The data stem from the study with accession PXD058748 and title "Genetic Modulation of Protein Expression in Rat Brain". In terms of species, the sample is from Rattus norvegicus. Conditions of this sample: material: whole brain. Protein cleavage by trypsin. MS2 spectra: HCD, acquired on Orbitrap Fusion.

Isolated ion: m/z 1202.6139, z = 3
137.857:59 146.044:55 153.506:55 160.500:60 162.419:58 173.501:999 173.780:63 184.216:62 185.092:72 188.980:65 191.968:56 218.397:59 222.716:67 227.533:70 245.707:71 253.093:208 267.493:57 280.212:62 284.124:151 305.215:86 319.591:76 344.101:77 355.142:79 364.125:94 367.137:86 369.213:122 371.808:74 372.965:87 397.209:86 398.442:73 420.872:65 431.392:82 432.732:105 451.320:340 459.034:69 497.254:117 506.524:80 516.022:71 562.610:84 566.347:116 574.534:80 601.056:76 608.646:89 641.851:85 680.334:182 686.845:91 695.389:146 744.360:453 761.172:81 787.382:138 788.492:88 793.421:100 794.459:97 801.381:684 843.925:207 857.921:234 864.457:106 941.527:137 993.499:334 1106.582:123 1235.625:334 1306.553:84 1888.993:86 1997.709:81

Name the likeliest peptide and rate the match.
[TMTpro]-SQC[Carbamidomethyl]LAEIEHDNIPADLPSIAADFVEDK[TMTpro]
How sure: high, 99%
Lower-ranked matches: none

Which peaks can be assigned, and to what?
y1 451.32
y2 566.35
y3 695.39
y4 794.46
y5 941.53
b3 680.33
b4 793.42
b5 864.46
b6 993.50
b7 1106.58
b8 1235.63
b9++ 686.85
b10++ 744.36
b11++ 801.38
b12++ 857.92
int PS 185.09
int HD 253.09
int PAD 284.12
int HDN 367.14
int PSIA 369.21
int IPAD 397.21
whole tag 305.22

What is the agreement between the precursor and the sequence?
Using the theoretical m/z of 1202.6145, one obtains an error of -0.5 ppm.

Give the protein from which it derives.
Albumin (Alb, P02770), residues 311 to 337.

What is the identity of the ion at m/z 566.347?
The m/z 566.347 peak is y2, meaning the last 2 residues (DK), charge 1+.